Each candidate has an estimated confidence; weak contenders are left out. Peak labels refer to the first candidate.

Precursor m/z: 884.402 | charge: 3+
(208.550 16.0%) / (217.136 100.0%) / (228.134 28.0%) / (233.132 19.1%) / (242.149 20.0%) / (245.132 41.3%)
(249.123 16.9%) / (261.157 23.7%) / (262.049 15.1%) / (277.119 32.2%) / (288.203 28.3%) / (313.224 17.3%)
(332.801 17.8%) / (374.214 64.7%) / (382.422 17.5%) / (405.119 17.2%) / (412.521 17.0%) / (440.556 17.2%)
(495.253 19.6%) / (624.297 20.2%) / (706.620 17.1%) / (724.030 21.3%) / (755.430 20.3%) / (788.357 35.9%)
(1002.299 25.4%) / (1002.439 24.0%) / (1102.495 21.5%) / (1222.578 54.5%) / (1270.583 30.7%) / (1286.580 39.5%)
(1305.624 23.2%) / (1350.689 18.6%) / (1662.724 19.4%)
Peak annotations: y3 +QAR 374.214, y9 1102.495, y11 +PS 1286.580, b2 +ML 245.132, y7-CH4SO 788.357, y11-CH4SO 1222.578, a2 217.136, AGV internal 228.134, LAG internal 242.149
Sequence: MLAGVFEGIGNEM(ox)PSHLSM(ox)EDQAR (0.60)

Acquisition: Source species: Chlorobaculum tepidum TLS. Sample details: material: whole cell lysate; time: 40 hours post incubation. Protease used: trypsin. Peptides were fragmented with HCD.